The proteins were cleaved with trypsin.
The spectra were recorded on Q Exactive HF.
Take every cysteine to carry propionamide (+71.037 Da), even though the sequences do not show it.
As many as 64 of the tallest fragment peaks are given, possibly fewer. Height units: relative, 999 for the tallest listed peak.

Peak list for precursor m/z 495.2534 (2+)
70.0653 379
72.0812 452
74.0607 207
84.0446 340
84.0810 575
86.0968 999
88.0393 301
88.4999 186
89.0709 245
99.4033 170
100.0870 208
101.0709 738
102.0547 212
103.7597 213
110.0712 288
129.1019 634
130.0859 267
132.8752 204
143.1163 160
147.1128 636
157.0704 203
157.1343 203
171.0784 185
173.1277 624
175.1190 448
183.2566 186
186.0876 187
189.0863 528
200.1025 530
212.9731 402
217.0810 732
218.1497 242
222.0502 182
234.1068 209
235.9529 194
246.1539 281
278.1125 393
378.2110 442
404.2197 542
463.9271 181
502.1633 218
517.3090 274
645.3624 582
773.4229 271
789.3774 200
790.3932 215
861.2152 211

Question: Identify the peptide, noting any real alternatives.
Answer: SEQGALGTAR
Estimated probability: 99%

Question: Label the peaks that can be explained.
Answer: 74.06 = Imm-T | 84.04 = Imm-E-H2O | 86.10 = Imm-L/I | 101.07 = Imm-Q | 102.05 = Imm-E | 175.12 = y1 | 189.09 = a2 | 217.08 = b2 | 246.15 = y2 | 378.21 = y8-H2O++ | 404.22 = y4 | 517.31 = y5 | 645.36 = y7 | 773.42 = y8

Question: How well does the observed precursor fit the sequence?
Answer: A theoretical m/z of 495.2542 puts the error at -1.5 ppm.

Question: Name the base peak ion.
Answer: The ion at m/z 86.0968 is Imm-L/I, corresponding to the immonium ion of leucine or isoleucine.